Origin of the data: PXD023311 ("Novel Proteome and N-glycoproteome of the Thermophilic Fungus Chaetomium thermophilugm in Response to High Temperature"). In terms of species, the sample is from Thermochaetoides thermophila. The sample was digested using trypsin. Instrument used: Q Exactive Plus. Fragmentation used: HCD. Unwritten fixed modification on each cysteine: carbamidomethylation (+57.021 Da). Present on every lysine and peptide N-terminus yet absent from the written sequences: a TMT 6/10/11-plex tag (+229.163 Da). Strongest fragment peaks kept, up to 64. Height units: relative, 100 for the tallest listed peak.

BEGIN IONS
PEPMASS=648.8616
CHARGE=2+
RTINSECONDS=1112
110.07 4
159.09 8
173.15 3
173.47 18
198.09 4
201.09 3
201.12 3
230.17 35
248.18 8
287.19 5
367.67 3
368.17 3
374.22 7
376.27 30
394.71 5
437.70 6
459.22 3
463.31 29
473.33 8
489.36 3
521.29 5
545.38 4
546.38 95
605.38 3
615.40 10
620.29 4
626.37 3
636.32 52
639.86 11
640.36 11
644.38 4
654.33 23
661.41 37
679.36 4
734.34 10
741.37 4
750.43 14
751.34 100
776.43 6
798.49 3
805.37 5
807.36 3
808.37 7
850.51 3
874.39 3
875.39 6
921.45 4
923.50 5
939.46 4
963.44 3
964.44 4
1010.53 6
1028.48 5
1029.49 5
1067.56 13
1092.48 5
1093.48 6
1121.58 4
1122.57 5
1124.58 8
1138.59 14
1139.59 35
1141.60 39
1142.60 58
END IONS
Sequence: GSFDN(+0.98)GLK (prob. 99%)
Elemental formula: C52[13C]8H95N11[15N]2O18 | Share of listed intensity explained: 50% | Backbone bonds with an ion: 7 of 7 | Protein: Succinate--CoA ligase [ADP-forming] subunit beta, mitochondrial (CTHT_0005390, G0RY46) | Location: 536-543 | Species: Chaetomium thermophilum
Peak annotations: 751.34 b5 | 546.38 y3 | 636.32 b4 | 661.41 y4 | 230.17 intact tag | 376.27 y1 | 640.36 precursor-H2O++ M+1 | 639.86 precursor-H2O++ | 374.22 b2 | 808.37 b6 | 776.43 y5 | 1010.53 y7 | 287.19 b1 | 923.50 y6 | 521.29 b3 | 644.38 y4-NH3 | 921.45 b7 | 489.36 y2